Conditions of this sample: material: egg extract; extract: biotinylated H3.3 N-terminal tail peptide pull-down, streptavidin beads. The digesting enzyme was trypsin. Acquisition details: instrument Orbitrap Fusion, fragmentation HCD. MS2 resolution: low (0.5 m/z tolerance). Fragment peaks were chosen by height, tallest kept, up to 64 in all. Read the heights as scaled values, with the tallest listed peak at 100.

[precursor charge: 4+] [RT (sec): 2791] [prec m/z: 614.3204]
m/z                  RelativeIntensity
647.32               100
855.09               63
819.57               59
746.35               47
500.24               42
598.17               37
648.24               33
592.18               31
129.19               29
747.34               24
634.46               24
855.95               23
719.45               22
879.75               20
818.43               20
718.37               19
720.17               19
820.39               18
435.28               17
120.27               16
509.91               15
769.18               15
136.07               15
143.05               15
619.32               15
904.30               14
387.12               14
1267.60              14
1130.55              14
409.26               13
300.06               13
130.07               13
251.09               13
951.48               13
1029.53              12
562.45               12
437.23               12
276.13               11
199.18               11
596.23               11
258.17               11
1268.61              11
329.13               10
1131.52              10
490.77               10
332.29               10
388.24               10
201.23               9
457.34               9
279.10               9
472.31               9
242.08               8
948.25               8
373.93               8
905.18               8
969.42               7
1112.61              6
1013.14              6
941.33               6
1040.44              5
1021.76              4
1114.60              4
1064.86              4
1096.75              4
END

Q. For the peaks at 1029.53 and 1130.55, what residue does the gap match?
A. Subtraction gives 101.02, which matches the residue mass of threonine (T) (101.05).

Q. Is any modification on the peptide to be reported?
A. Nope.

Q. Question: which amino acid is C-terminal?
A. Lysine, i.e. K.

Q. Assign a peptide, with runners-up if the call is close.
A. RTELFVAAEGIHTGQFVYCGKK
Certainty: 99%

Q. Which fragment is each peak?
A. [(136.07, "imm. Y"), (251.09, "b4^2"), (258.17, "b2"), (332.29, "y3"), (373.93, "b6^2"), (387.12, "b3"), (409.26, "b7^2"), (435.28, "y4"), (500.24, "b4"), (598.17, "y5"), (619.32, "a5"), (634.46, "y11^2"), (647.32, "b5"), (648.24, "b5+i"), (718.37, "a6"), (719.45, "y13^2"), (746.35, "b6"), (747.34, "b6+i"), (819.57, "y15^2"), (855.09, "y16^2"), (879.75, "b16^2"), (904.30, "y17^2"), (1029.53, "y9"), (1112.61, "y10-18"), (1130.55, "y10"), (1131.52, "y10+i"), (1267.60, "y11"), (1268.61, "y11+i")]

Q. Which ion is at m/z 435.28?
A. For m/z 435.28, the assignment is y4: the last 4 residues (CGKK), charge 1+.